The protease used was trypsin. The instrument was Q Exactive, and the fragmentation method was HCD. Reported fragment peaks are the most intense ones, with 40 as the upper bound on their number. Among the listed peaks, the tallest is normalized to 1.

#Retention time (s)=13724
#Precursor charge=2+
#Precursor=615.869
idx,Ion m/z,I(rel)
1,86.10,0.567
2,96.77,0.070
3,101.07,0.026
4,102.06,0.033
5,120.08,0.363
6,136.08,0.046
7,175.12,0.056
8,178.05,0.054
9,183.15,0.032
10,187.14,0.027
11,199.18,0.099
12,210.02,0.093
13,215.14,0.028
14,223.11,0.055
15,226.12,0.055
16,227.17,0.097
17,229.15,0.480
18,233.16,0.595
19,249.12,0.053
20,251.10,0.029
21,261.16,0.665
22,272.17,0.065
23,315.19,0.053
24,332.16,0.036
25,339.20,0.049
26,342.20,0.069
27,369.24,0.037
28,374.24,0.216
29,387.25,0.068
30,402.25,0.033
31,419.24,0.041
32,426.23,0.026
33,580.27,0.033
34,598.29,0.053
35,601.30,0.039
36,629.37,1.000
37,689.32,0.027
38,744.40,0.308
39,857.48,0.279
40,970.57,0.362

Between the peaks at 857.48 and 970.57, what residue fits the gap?
Observed 113.09, residue mass 113.08, matched to leucine or isoleucine (L/I).

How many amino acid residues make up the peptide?
10 residues long.

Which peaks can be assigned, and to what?
175.12 -> y1 +R; 272.17 -> y2 +P; 419.24 -> y3 +F; 629.37 -> y5 +PI; 315.19 -> y5^2; 744.40 -> y6 +D; 857.48 -> y7 +L; 970.57 -> y8 +L; 261.16 -> b2 +FL; 374.24 -> b3 +L; 233.16 -> a2; 199.18 -> LL-28 internal; 227.17 -> LL internal; 342.20 -> LLD internal; 86.10 -> imm. L/I; 120.08 -> imm. F

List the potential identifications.
FLLLDPIFPR (90%)

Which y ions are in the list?
y1, y2, y3, y5, y6, y7 and y8.

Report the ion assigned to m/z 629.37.
At m/z 629.37: y5, corresponding to the last 5 residues (PIFPR), charge 1+.

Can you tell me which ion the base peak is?
mz=629.37; ion=y5; description=the last 5 residues (PIFPR), charge 1+